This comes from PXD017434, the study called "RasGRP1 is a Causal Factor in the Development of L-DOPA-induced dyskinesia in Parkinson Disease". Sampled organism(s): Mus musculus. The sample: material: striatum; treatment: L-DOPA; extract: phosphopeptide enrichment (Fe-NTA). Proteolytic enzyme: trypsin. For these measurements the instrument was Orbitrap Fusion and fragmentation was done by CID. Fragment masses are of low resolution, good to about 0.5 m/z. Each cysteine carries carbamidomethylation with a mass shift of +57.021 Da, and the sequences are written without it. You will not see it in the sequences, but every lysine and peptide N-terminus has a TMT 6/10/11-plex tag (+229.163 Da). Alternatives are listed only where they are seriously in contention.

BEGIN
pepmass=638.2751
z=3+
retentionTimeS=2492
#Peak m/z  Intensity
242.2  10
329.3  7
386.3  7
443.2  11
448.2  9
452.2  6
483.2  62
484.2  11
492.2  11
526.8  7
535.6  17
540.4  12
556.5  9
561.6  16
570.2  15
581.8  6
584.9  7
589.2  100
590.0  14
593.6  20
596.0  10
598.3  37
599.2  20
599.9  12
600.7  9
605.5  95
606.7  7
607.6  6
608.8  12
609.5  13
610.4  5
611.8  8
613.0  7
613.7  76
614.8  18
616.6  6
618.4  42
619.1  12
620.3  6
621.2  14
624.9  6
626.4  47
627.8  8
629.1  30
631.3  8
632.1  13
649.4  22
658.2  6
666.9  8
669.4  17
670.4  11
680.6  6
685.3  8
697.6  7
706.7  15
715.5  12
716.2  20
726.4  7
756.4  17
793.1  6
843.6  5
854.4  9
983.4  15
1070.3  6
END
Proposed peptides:
  EAGS(ph)EAESSSADPGPGR (prob. 98%)
Chemical formula: C70[13C]4H119N21[15N]O35P
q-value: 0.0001
Protein's organism: Mus musculus
Observed mass: 1911.803 Da
Order not shown by the fragments: E1-A6, P15-R17
Fragment matches: y3 at 329.3, y4 at 386.3, y5 at 483.2, y5²⁺ at 242.2, y6 at 598.3, y7 at 669.4, b6 at 854.4, b7 at 983.4, b8 at 1070.3, b8²⁺ at 535.6, b11²⁺ at 658.2, y13-H2O²⁺ at 621.2, b5-H3PO4 at 685.3, b8-H2O²⁺ at 526.8, b10-H2O²⁺ at 613.7, b11-H3PO4²⁺ at 609.5, b11-H2O²⁺ at 649.4, b12-H3PO4²⁺ at 666.9, y8 or b6-H3PO4 at 756.4, parent-H3PO4³⁺ at 605.5, y5 isotope at 484.2